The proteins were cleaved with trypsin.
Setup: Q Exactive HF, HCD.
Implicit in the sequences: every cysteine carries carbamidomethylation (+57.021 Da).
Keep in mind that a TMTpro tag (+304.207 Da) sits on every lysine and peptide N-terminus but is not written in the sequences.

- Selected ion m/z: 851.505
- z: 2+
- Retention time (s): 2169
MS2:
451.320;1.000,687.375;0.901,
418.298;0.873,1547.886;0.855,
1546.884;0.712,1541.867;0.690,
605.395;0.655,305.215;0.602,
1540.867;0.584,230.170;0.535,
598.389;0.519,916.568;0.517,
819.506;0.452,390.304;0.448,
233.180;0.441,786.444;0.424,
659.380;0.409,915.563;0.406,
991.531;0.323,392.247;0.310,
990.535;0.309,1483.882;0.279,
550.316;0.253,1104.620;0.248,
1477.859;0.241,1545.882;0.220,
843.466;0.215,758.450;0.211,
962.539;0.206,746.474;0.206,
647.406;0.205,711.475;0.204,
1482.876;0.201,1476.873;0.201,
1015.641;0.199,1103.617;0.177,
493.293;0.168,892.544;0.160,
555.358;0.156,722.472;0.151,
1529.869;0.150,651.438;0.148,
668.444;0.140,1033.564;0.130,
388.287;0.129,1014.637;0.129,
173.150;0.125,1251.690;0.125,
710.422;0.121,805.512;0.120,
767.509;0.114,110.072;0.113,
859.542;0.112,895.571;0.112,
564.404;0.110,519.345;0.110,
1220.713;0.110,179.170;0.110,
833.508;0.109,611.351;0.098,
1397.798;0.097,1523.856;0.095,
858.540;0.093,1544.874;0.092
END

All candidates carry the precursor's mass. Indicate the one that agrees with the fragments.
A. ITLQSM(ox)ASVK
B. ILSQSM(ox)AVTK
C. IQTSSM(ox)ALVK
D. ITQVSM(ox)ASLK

ITQVSM(ox)ASLK, candidate D. b and y ion matches: 4 for A, 7 for B, 4 for C and 10 for D.

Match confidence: confident
Labelled peaks:
451.320  y1
564.404  y2
651.438  y3
722.472  y4
418.298  b1
519.345  b2
647.406  b3
746.474  b4
833.508  b5
1251.690  b9
892.544  y6-CH4SO
1220.713  y9-CH4SO
962.539  b6-H2O
1033.564  b7-H2O
390.304  a1
805.512  a5
819.506  parent-CH4SO²⁺
305.215  whole tag